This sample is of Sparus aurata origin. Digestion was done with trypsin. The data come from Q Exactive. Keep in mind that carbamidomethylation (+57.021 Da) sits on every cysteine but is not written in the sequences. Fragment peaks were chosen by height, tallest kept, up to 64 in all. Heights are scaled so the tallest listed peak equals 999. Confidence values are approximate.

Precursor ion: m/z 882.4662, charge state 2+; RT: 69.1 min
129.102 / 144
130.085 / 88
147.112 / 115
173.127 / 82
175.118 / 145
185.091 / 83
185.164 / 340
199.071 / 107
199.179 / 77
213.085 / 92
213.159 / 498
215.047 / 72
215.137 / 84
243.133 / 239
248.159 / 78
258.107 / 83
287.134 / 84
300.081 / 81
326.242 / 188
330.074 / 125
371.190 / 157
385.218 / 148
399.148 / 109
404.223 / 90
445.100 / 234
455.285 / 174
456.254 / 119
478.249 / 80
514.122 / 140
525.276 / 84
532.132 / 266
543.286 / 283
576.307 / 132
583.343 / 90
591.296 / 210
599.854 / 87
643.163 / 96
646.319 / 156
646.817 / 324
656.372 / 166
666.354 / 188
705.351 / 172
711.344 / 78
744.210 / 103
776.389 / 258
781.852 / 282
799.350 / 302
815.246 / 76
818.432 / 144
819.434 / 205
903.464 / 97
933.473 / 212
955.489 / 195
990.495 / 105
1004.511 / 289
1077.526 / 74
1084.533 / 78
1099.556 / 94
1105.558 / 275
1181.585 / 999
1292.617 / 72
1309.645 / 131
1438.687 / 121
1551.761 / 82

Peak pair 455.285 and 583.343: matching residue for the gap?
With a residue mass of 128.059, glutamine (Q) matches the gap of 128.058.

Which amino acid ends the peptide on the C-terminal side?
Arginine, i.e. R.

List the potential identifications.
LVLEQPEHLETAATGR (99%)

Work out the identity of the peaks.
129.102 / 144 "?"
130.085 / 88 "?"
147.112 / 115 "?"
173.127 / 82 "?"
175.118 / 145 "y(1)"
185.091 / 83 "?"
185.164 / 340 "a(2)"
199.071 / 107 "?"
199.179 / 77 "?"
213.085 / 92 "?"
213.159 / 498 "b(2)"
215.047 / 72 "?"
215.137 / 84 "internal-LE-CO"
243.133 / 239 "internal-LE"
248.159 / 78 "?"
258.107 / 83 "internal-EQ"
287.134 / 84 "?"
300.081 / 81 "?"
326.242 / 188 "b(3)"
330.074 / 125 "?"
371.190 / 157 "internal-LEQ"
385.218 / 148 "?"
399.148 / 109 "?"
404.223 / 90 "y(4)"
445.100 / 234 "?"
455.285 / 174 "b(4)"
456.254 / 119 "?"
478.249 / 80 "y(9)^2+"
514.122 / 140 "?"
525.276 / 84 "?"
532.132 / 266 "?"
543.286 / 283 "?"
576.307 / 132 "y(6)"
583.343 / 90 "b(5)"
591.296 / 210 "y(11)^2+"
599.854 / 87 "?"
643.163 / 96 "?"
646.319 / 156 "y(12)-H2O^2+"
646.817 / 324 "y(12)-NH3^2+"
656.372 / 166 "?"
666.354 / 188 "?"
705.351 / 172 "y(7)"
711.344 / 78 "?"
744.210 / 103 "?"
776.389 / 258 "y(14)^2+"
781.852 / 282 "?"
799.350 / 302 "?"
815.246 / 76 "?"
818.432 / 144 "y(8)"
819.434 / 205 "?"
903.464 / 97 "?"
933.473 / 212 "?"
955.489 / 195 "y(9)"
990.495 / 105 "?"
1004.511 / 289 "?"
1077.526 / 74 "?"
1084.533 / 78 "y(10)"
1099.556 / 94 "?"
1105.558 / 275 "?"
1181.585 / 999 "y(11)"
1292.617 / 72 "y(12)-NH3"
1309.645 / 131 "y(12)"
1438.687 / 121 "y(13)"
1551.761 / 82 "y(14)"

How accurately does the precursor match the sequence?
Calc. m/z 882.4680, error -2.0 ppm.

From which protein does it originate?
Biotinidase (BTD, A0A671TH32), residues 418 to 433.

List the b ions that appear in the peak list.
b2, b3, b4 and b5.